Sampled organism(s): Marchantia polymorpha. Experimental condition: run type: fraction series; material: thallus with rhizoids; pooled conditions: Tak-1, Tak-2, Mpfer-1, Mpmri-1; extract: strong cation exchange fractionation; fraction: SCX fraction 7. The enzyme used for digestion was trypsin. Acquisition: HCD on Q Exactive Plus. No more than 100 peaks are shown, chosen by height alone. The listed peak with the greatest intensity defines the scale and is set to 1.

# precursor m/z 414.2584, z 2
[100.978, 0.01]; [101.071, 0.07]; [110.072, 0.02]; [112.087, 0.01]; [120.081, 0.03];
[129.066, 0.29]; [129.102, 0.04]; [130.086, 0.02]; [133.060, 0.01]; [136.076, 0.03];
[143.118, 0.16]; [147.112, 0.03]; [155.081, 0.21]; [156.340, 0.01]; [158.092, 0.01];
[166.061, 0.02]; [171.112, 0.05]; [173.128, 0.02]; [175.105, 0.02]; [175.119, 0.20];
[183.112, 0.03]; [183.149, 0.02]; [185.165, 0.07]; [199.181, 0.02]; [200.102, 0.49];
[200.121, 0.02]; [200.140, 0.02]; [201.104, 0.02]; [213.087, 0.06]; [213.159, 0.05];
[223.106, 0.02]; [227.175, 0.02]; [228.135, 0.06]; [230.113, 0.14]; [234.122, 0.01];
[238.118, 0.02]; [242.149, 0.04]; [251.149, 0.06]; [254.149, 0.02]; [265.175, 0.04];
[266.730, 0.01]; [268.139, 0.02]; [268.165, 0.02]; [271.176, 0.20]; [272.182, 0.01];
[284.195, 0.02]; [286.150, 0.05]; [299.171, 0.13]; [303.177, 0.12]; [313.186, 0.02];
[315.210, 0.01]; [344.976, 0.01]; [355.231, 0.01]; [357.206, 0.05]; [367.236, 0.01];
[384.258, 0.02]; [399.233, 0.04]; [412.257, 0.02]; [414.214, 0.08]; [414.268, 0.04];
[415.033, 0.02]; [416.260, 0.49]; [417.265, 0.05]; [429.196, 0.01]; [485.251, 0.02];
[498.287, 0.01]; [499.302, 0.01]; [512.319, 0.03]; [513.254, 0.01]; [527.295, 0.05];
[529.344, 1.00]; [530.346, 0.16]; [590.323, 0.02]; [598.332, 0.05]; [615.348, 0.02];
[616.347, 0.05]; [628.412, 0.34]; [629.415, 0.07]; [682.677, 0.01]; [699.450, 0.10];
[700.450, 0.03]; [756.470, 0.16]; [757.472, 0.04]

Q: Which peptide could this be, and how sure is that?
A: AGAVILQR
Estimated confidence: 0.99

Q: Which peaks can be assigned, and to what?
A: 101.071 (a2+), 112.087 (immonium R-NH3), 129.066 (b2+), 143.118 (internal AV-CO), 158.092 (y1-NH3+), 171.112 (internal AV), 175.119 (y1+), 185.165 (internal VI-CO), 199.181 (internal IL-CO), 200.102 (b3+), 201.104 (b3+ isotope), 213.159 (internal VI), 227.175 (internal IL), 228.135 (internal GAV), 242.149 (internal LQ), 265.175 (y4++), 271.176 (a4+), 272.182 (a4+ isotope), 284.195 (internal AVI), 286.150 (y2-NH3+), 299.171 (b4+), 303.177 (y2+), 355.231 (internal ILQ), 384.258 (a5+), 399.233 (y3-NH3+), 412.257 (b5+), 416.260 (y3+), 417.265 (y3+ isotope), 512.319 (y4-NH3+), 529.344 (y4+), 530.346 (y4+ isotope), 628.412 (y5+), 629.415 (y5+ isotope), 699.450 (y6+), 700.450 (y6+ isotope), 756.470 (y7+), 757.472 (y7+ isotope)

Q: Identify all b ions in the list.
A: b2, b3, b4 and b5.